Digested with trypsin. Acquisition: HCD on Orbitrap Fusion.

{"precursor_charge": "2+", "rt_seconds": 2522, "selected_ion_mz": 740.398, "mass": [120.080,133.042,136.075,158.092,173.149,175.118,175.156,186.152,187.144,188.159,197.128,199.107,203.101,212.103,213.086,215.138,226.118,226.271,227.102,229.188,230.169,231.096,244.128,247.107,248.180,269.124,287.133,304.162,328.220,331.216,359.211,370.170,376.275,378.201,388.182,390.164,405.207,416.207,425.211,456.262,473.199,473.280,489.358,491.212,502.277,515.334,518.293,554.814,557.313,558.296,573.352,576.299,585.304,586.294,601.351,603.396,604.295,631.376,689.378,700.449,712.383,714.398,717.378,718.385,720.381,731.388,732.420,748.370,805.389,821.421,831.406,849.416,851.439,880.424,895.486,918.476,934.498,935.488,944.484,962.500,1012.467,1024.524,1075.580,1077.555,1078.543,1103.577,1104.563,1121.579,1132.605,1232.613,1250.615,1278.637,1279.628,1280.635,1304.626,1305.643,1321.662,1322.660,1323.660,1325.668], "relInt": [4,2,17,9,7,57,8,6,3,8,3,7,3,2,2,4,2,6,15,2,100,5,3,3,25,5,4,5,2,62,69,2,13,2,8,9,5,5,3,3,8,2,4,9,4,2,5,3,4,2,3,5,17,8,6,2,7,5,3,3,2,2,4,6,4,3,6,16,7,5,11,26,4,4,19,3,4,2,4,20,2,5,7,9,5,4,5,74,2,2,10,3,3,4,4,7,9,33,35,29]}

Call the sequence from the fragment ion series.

The precursor's neutral mass is 1478.781 Da, given m/z 740.398 and charge 2+.

y ions read from the C-terminal end; the starting point is water plus a proton (19.018):
y1 175.118: +156.100 = R
y2 304.162: +129.044 = E
y3 405.207: +101.045 = T
y4 518.293: +113.086 = L/I
y5 631.376: +113.083 = L/I
y6 732.420: +101.044 = T
y7 895.486: +163.066 = Y
y8 1024.524: +129.038 = E
y9 1121.579: +97.055 = P
Last y ion to whole peptide (MH+): 358.21 = E with the terminal +229.16

b series, read from the N-terminus, beginning at a proton (1.007):
b1 359.211: +358.204 = E with the terminal +229.16
b2 456.262: +97.051 = P
b3 585.304: +129.042 = E
b4 748.370: +163.066 = Y
b5 849.416: +101.046 = T
b6 962.500: +113.084 = L/I
b7 1075.580: +113.080 = L/I
What is left from the last b ion to MH+ less water: 386.20 = a gap, left open

Sequence matched: [TMT6plex]-EPEYTLLTER (theoretical mass 1478.782 Da). Caveat: nothing in these steps tells L from I.

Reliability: high, 99%
Fragment assignments: 175.118 = y1 | 304.162 = y2 | 405.207 = y3 | 518.293 = y4 | 631.376 = y5 | 732.420 = y6 | 895.486 = y7 | 1024.524 = y8 | 1121.579 = y9 | 359.211 = b1 | 456.262 = b2 | 585.304 = b3 | 748.370 = b4 | 849.416 = b5 | 962.500 = b6 | 1075.580 = b7 | 158.092 = y1-NH3 | 287.133 = y2-NH3 | 388.182 = y3-NH3 | 1103.577 = y9-H2O | 1104.563 = y9-NH3 | 831.406 = b5-H2O | 944.484 = b6-H2O | 331.216 = a1 | 557.313 = a3 | 821.421 = a5 | 934.498 = a6 | 731.388 = precursor-H2O^2 | 187.144 = TL-CO internal | 197.128 = TL-H2O internal | 199.107 = PE-CO internal | 203.101 = TE-CO internal | 213.086 = TE-H2O internal | 215.138 = TL internal | 227.102 = PE internal | 231.096 = TE internal | 328.220 = TLL internal | 378.201 = YTL internal | 390.164 = PEY internal | 491.212 = PEYT internal | 604.295 = PEYTL internal | 717.378 = PEYTLL internal | 136.075 = Y immonium | 230.169 = whole tag